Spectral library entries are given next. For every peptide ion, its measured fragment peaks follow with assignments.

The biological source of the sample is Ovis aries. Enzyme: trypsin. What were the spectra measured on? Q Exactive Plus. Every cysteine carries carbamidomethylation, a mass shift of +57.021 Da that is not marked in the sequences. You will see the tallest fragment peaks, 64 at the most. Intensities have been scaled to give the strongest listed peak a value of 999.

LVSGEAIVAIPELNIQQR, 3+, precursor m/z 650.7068
136.076	118	?
147.113	57	?
157.133	70	internal AI-CO
159.091	195	?
175.119	143	y1
184.073	87	?
185.129	61	internal AI
185.165	143	a2
187.144	116	?
188.071	69	?
199.072	48	?
199.107	107	internal PE-CO
200.103	47	?
201.087	55	internal EA
205.097	66	?
213.159	63	b2
215.138	108	internal EL-CO
217.082	44	?
227.102	165	internal PE
241.082	50	?
243.134	49	internal EL
258.109	51	internal GEA
261.156	69	?
284.197	42	internal AIV
322.187	46	?
340.186	45	internal IPE
345.139	97	internal SGEA
354.167	43	?
431.237	122	y3
434.736	49	?
440.213	45	?
454.229	60	internal PELN
458.222	101	?
499.275	84	y8++
500.271	53	?
507.294	46	?
539.284	47	b6-H2O
544.325	80	y4
549.782	44	?
557.293	151	b6
602.362	98	?
605.297	46	?
614.306	46	?
628.329	98	?
629.319	107	?
658.361	202	y5
670.370	201	b7
706.364	47	?
731.406	161	?
741.416	56	?
752.441	79	?
758.355	199	?
771.448	286	y6
798.408	46	?
857.418	119	?
868.464	184	?
900.493	201	y7
980.517	60	y8-NH3
984.498	46	?
997.539	999	y8
1098.556	157	?
1181.664	61	y10
1227.598	70	?
1298.633	61	?
Posterior probability: 99%

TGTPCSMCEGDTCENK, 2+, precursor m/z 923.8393
129.102	492	y1-H2O
130.086	147	y1-NH3
131.081	86	a2
133.043	266	C(cam) immonium
138.055	469	?
147.113	181	y1
159.076	439	b2
168.065	161	?
181.097	114	?
186.076	160	?
187.071	77	internal EG
204.087	465	?
214.118	225	?
226.118	168	?
230.096	579	internal PC-CO
244.093	131	internal EN
244.129	121	y2-NH3
248.070	101	internal CS
250.119	142	?
254.113	184	?
258.090	875	internal PC
260.124	176	b3
261.155	532	y2
262.085	108	internal TC
290.080	150	internal CE
315.166	87	?
327.112	165	internal PCS-H2O
337.150	79	?
341.128	123	?
345.122	500	internal PCS
361.099	88	internal CSM-H2O
362.148	78	?
372.188	194	y3-H2O
379.110	90	internal CSM
390.198	173	y3
448.171	81	?
458.152	151	?
462.129	109	internal CEGD
476.162	165	internal PCSM
533.203	91	y4-NH3
545.170	104	?
550.228	437	y4
563.176	95	?
636.190	88	internal PCSMC
651.276	843	y5
717.271	89	b7-H2O
765.235	154	internal PCSMCE
766.312	172	?
785.273	94	y13-H2O++
794.280	719	y13++
823.324	841	y7
934.356	141	y8-H2O
937.283	293	?
952.367	474	y8
1038.328	81	?
1095.375	190	y9-NH3
1112.397	817	y9
1243.438	453	y10
1312.456	108	y11-H2O
1329.738	111	?
1330.469	999	y11
1473.479	77	y12-NH3
1490.500	380	y12
1587.556	393	y13
Posterior probability: 99%

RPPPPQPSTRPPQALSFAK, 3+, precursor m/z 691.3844
147.113	794	y1
157.108	459	?
162.113	109	?
175.119	121	?
186.124	108	?
195.113	135	internal PP
199.180	145	?
200.139	172	y2-H2O
201.124	115	y2-NH3
218.150	651	y2
224.637	241	b4++
226.119	140	internal PQ
227.175	226	?
254.161	577	b2
261.156	195	?
309.192	172	?
311.135	131	?
318.177	376	?
323.170	107	internal PPQ
365.218	258	y3
420.224	142	internal PPPQ
448.218	106	?
452.250	240	y4
465.246	738	?
557.809	240	b10++
578.330	165	?
624.358	140	?
673.380	485	b6
685.382	188	parent-H2O+++
685.714	293	parent-NH3+++
718.892	205	b13++
739.390	155	?
740.408	295	?
745.899	127	b14-NH3++
754.410	527	b14++
796.954	332	?
810.951	318	b15++
831.962	135	?
835.442	146	?
840.472	360	?
845.463	567	b16-H2O++
845.961	660	b16-NH3++
854.468	767	b16++
861.471	317	?
870.423	131	?
904.997	172	?
905.499	256	?
909.996	138	y17++
910.497	195	y17++ isotope
914.004	999	?
919.494	137	b17-NH3++
928.003	538	b17++
940.521	118	y9-H2O
941.016	207	?
941.501	278	?
949.523	900	y18-H2O++
958.528	515	?
963.521	519	b18++
972.529	223	?
1017.549	201	?
1065.541	132	?
1097.587	159	b10-NH3
1251.618	113	?
1399.770	188	y13
Posterior probability: 99%